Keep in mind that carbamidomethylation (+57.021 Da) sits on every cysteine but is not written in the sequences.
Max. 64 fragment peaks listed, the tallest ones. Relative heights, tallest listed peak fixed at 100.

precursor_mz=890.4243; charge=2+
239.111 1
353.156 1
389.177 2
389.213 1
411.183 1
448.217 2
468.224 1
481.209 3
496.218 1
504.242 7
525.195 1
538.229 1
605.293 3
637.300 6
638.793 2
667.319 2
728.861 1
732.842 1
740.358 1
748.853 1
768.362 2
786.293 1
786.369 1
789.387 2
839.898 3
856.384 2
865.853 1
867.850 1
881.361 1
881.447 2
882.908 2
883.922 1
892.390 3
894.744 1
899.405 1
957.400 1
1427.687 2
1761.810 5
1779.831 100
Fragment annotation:
mz,ion
239.111,b2
353.156,b3
389.177,y3-18
481.209,b4
504.242,y4
538.229,b5
605.293,y5
637.300,b6
638.793,b11^2
768.362,y6
839.898,y14^2
881.447,y7
899.405,b8
1427.687,y12
1779.831,p
Putative peptide: THNQGVFDIYTPEMK, 0.99
Modifications: none | Chemical formula: C79H118N20O25S | Monoisotopic mass: 1778.8298 Da | Backbone bonds with an ion: 10 of 14 | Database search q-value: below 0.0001 | Measured neutral mass: 1778.834 Da | Residues whose order the peaks leave open: F7-D8, P12-K15

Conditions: The protease here was trypsin.